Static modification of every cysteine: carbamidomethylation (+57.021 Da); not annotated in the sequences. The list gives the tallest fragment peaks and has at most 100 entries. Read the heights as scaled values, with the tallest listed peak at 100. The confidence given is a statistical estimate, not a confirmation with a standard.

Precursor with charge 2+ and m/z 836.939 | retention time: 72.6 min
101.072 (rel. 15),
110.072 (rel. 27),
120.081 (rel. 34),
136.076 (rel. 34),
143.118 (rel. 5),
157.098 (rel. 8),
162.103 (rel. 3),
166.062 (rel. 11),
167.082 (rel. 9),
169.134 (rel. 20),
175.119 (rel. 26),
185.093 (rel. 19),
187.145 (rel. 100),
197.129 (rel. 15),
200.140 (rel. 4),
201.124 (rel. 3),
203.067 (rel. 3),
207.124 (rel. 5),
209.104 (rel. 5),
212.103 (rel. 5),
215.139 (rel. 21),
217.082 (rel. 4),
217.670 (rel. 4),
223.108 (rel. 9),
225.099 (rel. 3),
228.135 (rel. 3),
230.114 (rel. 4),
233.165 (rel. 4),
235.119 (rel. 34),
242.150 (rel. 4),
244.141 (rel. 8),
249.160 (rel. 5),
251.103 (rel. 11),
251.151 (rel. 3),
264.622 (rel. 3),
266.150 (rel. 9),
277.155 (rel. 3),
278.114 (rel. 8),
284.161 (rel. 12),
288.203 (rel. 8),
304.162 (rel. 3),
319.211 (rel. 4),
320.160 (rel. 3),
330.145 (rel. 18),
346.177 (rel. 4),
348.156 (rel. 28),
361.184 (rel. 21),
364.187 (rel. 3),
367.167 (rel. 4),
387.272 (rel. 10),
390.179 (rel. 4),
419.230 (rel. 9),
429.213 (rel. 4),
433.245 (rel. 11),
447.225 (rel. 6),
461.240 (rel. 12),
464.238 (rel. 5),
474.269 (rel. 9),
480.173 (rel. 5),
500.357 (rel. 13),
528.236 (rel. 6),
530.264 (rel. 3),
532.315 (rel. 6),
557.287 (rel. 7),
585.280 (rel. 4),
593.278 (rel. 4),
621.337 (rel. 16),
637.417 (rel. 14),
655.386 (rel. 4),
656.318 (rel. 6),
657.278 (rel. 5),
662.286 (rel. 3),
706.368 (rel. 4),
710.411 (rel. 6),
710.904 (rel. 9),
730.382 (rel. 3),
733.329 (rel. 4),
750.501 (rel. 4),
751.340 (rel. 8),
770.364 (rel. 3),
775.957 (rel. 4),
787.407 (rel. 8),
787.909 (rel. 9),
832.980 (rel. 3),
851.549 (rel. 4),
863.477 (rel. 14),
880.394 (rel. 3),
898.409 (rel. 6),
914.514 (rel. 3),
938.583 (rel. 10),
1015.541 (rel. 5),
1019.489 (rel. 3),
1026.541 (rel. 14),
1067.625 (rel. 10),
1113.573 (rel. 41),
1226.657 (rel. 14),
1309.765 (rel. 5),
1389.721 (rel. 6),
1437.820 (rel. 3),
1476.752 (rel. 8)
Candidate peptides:
* VPSYLSYK(gg)FLGER: confident, 99%
Formula: C78H117N19O22
Calculated monoisotopic mass: 1671.8621 Da
Share of listed intensity explained: 41%
Organism: Homo sapiens
Precursor neutral mass: 1671.863 Da
Order not fixed by the main ion series: none
Identified fragments:
m/z 120.08: imm F
m/z 136.08: imm Y
m/z 169.13: a2
m/z 175.12: y1
m/z 197.13: b2
m/z 266.15: b3-H2O
m/z 284.16: b3
m/z 304.16: y2
m/z 330.15: int. PSY-H2O
m/z 346.18: int. SYL-H2O
m/z 348.16: int. PSY
m/z 361.18: y3
m/z 364.19: int. SYL
m/z 419.23: a4
m/z 429.21: b4-H2O
m/z 447.23: b4
m/z 461.24: int. PSYL
m/z 474.27: y4
m/z 557.29: y8(2+)
m/z 621.34: y5
m/z 787.41: y12(2+)
m/z 787.91: y12(2+) 13C
m/z 863.48: y6
m/z 1026.54: y7
m/z 1113.57: y8
m/z 1226.66: y9
m/z 1389.72: y10
m/z 1476.75: y11

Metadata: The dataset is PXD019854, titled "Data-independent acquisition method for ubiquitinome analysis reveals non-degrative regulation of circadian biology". Taxon: Homo sapiens. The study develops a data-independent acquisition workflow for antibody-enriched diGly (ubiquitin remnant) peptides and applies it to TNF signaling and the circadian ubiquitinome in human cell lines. Conditions of this sample: strain: U2OS; material: cells; treatment: MG132 (proteasome inhibitor); dose: 10 µM; time: 4 h; medium: DMEM with 10% fetal bovine serum; extract: diGly (K-ε-GG) antibody enrichment; fraction: pool P2. Digested with trypsin. The mass spectrometer used was Q Exactive, with HCD as the fragmentation method.